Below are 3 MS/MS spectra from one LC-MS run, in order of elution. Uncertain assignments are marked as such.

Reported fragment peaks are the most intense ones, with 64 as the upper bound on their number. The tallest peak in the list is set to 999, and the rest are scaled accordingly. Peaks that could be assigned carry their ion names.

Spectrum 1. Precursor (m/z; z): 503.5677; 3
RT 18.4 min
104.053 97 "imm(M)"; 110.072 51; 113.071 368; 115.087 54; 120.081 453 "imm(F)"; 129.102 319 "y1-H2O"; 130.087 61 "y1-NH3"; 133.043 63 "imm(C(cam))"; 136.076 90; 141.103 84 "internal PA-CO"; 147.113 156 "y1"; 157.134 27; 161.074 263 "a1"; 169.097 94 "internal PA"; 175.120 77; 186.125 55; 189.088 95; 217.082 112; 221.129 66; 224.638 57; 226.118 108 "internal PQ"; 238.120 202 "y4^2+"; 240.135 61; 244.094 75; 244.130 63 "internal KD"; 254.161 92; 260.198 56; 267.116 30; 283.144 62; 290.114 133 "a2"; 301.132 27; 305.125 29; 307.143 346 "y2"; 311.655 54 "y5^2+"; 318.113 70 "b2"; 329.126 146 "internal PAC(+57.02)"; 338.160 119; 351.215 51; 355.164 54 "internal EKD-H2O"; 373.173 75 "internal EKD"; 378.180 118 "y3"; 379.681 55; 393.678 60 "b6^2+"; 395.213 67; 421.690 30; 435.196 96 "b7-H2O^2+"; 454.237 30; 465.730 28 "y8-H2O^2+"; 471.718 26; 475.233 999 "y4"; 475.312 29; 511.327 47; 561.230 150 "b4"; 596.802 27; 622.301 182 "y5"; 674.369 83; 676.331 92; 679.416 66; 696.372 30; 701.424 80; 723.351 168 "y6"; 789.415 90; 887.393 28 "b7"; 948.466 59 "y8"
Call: (+57.02)-MEKDPQTFPAC(+57.02)K
Assignment confidence: more likely than not

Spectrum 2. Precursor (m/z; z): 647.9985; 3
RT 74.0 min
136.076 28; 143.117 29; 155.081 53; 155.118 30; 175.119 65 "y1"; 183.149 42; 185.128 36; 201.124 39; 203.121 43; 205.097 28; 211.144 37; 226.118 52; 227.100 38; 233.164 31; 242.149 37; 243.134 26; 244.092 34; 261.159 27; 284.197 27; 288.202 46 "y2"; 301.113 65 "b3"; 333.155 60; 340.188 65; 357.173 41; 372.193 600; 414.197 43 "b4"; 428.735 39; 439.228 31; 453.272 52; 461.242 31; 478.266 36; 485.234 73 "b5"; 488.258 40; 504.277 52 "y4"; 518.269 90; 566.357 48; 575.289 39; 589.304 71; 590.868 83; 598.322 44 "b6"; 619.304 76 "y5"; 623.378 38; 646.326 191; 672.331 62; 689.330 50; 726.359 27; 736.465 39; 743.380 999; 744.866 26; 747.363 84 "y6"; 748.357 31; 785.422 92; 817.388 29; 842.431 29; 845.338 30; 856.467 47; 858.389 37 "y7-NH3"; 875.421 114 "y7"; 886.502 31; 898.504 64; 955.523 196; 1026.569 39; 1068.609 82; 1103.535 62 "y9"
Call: (+27.99)-NSALAILQDIQQDSEIR
Assignment confidence: more likely than not
Competing matches: NS(+27.99)ALAILQDIQQDSEIR (less likely)
Taxon: Psylliodes chrysocephalus

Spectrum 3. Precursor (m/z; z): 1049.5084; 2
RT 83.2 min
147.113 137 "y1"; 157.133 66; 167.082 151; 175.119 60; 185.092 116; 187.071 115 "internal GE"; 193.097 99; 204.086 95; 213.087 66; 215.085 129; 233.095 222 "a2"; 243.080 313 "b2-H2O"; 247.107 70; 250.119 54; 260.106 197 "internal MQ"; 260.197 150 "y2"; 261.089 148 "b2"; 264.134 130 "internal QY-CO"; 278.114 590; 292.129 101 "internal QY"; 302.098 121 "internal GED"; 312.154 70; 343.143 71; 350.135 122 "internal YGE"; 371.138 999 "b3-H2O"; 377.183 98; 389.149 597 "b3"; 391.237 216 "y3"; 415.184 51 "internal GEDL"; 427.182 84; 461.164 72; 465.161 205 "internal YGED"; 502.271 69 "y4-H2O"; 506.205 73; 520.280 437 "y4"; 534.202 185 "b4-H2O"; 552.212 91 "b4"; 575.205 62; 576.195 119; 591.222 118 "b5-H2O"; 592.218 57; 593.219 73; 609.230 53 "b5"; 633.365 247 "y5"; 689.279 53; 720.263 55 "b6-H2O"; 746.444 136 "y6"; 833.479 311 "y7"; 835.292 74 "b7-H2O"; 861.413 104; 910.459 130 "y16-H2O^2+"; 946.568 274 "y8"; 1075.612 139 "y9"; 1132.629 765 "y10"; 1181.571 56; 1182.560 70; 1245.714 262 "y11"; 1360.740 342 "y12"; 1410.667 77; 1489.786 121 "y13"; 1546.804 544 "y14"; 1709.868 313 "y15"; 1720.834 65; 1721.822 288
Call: Q(+0.98)MQYGEDLGELSLIEMLK
Assignment confidence: almost certain
Taxon: Psylliodes chrysocephalus
Residues whose order the peaks leave open: Q1-M2

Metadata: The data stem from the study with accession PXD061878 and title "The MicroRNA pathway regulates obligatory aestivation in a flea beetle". This sample is of Psylliodes chrysocephalus origin. Digestion protease: trypsin. MS/MS on Q Exactive, fragmentation by HCD.